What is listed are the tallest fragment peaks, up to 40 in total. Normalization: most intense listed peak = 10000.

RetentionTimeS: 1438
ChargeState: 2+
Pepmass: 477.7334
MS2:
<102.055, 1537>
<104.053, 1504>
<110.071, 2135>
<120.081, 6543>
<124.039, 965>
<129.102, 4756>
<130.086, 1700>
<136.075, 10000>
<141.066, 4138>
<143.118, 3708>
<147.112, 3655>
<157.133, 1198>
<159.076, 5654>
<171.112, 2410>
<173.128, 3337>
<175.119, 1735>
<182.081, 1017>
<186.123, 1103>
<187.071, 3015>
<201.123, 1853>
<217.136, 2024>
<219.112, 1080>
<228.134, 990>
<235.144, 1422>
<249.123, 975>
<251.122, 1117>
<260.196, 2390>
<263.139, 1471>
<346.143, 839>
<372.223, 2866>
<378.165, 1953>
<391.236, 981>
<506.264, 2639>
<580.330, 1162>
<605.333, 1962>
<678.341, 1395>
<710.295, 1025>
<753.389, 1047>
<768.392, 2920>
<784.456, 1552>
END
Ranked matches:
1. GEYVDMIK | 99%
Modified residues: none; Molecular formula: C42H67N9O14S; Calculated mass: 953.4528 Da; Explained intensity: 49%; Bonds covered: 6 of 7; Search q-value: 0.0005; Measured neutral mass: 953.452 Da; Order taken from the database: G1-E2
Fragment matches:
m/z 136.075: Imm-Y
m/z 159.076: a2
m/z 129.102: y1-H2O
m/z 147.112: y1
m/z 187.071: b2
m/z 768.392: y6
m/z 506.264: y4
m/z 260.196: y2
m/z 605.333: y5
m/z 378.165: internal YVD
m/z 130.086: y1-NH3
m/z 102.055: Imm-E
m/z 104.053: Imm-M
m/z 391.236: y3
m/z 346.143: internal VDM

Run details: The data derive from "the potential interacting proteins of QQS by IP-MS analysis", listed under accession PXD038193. In terms of species, the sample is from Arabidopsis thaliana. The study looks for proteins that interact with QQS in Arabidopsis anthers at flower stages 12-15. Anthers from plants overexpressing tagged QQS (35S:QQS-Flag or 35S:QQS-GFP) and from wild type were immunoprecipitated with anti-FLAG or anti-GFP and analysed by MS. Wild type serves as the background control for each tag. Sample conditions: material: anthers; time: flower stage 12-15; genotype: wild type; extract: anti-FLAG immunoprecipitation. Digestion: trypsin. The fragmentation method was HCD, and the measurements were made on LTQ.